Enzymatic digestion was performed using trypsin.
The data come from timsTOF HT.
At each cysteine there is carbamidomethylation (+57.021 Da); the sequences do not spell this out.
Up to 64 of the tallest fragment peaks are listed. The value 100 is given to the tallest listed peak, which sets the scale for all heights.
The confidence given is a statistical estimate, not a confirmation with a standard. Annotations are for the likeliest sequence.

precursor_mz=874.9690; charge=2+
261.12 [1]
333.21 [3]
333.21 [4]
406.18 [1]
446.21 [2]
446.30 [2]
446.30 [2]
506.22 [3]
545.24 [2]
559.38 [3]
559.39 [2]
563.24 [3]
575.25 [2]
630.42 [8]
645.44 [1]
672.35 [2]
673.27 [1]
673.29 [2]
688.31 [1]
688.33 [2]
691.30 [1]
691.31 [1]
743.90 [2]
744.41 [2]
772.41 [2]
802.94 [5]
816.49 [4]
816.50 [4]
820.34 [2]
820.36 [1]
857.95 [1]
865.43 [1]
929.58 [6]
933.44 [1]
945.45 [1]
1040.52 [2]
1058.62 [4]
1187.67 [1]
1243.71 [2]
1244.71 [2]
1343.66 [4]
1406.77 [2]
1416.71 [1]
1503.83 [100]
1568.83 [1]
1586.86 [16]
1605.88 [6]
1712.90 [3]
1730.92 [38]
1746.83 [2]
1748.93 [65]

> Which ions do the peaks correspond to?
internal PY: 261.12
y3: 333.21
internal PYGQ: 446.21
y4: 446.30
b5: 506.22
b6-H2O: 545.24
y5: 559.38
b6: 563.24
y6: 630.42
b7-H2O: 673.29
internal PYGQEL: 688.33
b7: 691.30
y13-NH3++: 743.90
y13-NH3++ iso1: 744.41
y14++: 802.94
y7: 816.50
b8: 820.34
y8: 929.58
b9: 933.44
y9: 1058.62
y11: 1243.71
y11 iso1: 1244.71
y12: 1406.77
b13: 1416.71
y13: 1503.83
y14-H2O: 1586.86
precursor: 1748.93

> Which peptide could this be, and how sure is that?
SGTPYGQELWALLSVK
Probability: 99%

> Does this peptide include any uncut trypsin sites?
No site was missed.

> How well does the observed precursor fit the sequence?
The calculated m/z comes out at 874.9645, for an error of +5.1 ppm.

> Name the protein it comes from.
Uncharacterized protein (A0A6M4BD11, Pseudomonas phage), residues 116 to 131.